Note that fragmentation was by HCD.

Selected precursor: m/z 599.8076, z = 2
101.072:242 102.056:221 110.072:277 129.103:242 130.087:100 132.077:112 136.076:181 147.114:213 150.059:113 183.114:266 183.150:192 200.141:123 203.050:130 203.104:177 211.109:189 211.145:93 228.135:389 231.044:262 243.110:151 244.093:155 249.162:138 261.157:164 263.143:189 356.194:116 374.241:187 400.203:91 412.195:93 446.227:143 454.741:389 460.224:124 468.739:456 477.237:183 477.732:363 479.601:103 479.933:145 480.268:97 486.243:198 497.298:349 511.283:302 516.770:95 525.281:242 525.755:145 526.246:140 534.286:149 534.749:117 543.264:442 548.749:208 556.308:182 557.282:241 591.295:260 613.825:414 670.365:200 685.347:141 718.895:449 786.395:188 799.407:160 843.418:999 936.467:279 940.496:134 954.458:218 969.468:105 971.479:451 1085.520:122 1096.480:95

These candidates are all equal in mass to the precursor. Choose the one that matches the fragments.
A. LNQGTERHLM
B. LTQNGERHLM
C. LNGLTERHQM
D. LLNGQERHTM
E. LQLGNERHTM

Candidate A.

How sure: firm, 99%
Assigned peaks:
101.072,immonium Q
102.056,immonium E
110.072,immonium H
150.059,y1
200.141,a2
211.109,b2-NH3
228.135,b2
243.110,internal NQ
263.143,y2
356.194,b3
400.203,y3
460.224,b8-NH3(2+)
468.739,b8(2+)
477.237,y8-H2O(2+)
477.732,y8-NH3(2+)
486.243,y8(2+)
516.770,b9-NH3(2+)
525.281,b9(2+)
534.749,y9-NH3(2+)
543.264,y9(2+)
556.308,y4
591.295,prec-NH3(2+)
685.347,y5
786.395,y6
799.407,b7
843.418,y7
936.467,b8
954.458,y8-NH3
971.479,y8
1085.520,y9